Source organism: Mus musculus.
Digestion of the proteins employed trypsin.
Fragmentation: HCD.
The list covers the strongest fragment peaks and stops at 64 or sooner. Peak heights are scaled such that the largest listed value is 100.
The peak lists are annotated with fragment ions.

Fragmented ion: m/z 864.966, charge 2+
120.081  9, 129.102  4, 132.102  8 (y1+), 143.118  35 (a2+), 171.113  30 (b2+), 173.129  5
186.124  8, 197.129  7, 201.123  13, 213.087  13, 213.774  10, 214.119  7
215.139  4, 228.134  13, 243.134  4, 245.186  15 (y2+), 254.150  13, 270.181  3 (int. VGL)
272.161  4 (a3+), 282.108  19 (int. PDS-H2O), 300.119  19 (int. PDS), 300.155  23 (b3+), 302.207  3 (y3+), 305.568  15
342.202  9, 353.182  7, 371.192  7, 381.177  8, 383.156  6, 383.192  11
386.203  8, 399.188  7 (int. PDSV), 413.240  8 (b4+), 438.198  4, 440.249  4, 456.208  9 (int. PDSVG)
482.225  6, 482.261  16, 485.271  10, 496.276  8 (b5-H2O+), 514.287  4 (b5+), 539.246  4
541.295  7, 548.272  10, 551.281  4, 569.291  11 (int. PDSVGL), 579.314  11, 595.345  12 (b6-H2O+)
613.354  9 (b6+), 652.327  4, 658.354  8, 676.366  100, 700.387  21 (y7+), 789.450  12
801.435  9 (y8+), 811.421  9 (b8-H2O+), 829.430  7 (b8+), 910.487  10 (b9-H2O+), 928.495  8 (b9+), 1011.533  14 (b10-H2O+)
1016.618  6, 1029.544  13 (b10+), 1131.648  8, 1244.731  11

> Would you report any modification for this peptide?
None.

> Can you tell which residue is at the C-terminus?
Leucine or isoleucine (L/I)

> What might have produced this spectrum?
1. LGELTVTDVTPDSVGLL (confidence 99%)

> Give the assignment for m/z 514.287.
Ion: b5+. m/z: 514.287. Corresponds to the first 5 residues (LGELT), charge 1+.

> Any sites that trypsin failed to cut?
It has none.

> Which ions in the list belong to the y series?
y1, y2, y3, y7 and y8.

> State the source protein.
Tenascin XB (Tnxb, A0A5F8MPH8), residues 1903 to 1919 (not unique: other genes encoding it, 1).